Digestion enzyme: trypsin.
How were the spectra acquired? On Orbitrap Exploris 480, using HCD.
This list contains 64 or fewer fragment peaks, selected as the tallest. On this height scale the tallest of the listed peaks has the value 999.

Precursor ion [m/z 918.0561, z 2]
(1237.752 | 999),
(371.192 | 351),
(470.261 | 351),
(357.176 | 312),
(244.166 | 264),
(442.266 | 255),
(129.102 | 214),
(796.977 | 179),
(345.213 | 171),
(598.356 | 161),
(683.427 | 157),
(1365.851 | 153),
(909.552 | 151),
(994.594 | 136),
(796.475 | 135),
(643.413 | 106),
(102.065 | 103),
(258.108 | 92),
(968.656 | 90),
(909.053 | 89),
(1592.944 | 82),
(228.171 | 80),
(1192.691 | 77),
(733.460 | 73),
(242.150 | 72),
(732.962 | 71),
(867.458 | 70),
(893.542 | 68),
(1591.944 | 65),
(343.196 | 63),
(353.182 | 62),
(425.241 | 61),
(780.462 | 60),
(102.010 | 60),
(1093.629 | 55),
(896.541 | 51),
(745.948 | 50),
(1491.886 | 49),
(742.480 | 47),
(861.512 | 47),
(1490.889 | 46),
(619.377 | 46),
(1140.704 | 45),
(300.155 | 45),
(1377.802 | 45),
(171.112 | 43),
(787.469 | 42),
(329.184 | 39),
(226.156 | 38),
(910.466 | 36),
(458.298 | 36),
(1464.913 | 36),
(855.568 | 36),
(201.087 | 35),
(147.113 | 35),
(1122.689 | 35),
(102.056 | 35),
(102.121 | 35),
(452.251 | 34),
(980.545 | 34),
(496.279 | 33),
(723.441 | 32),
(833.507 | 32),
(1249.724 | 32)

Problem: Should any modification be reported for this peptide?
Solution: No.

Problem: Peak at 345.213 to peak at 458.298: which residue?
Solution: The distance between the peaks is 113.085, which fits the residue mass of leucine or isoleucine (L/I), 113.084.

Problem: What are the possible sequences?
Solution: IGAEVKPGDILVGKITPK [99%]

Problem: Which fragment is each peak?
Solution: 102.056 imm(E) | 129.102 y1-H2O | 147.113 y1 | 171.112 b2 | 201.087 int. AE | 226.156 y2-H2O | 228.171 int. VK | 242.150 b3 | 244.166 y2 | 258.108 int. GAE | 300.155 int. AEV | 343.196 a4 | 345.213 y3 | 353.182 b4-H2O | 357.176 int. GAEV | 371.192 b4 | 442.266 a5 | 452.251 b5-H2O | 458.298 y4 | 470.261 b5 | 496.279 int. PGDIL | 598.356 b6 | 619.377 y12(2+) | 643.413 y6 | 683.427 y13(2+) | 732.962 y14(2+) | 733.460 y14(2+) iso1 | 742.480 y7 | 745.948 b15(2+) | 787.469 b16-H2O(2+) | 796.475 b16(2+) | 796.977 b16(2+) iso1 | 855.568 y8 | 861.512 y17(2+) | 867.458 b9 | 909.053 prec-H2O(2+) | 909.552 prec-H2O(2+) iso1 | 968.656 y9 | 980.545 b10 | 1093.629 b11 | 1122.689 y11-H2O | 1140.704 y11 | 1192.691 b12 | 1237.752 y12 | 1249.724 b13 | 1365.851 y13 | 1377.802 b14 | 1464.913 y14 | 1490.889 b15 | 1491.886 b15 iso1 | 1591.944 b16 | 1592.944 b16 iso1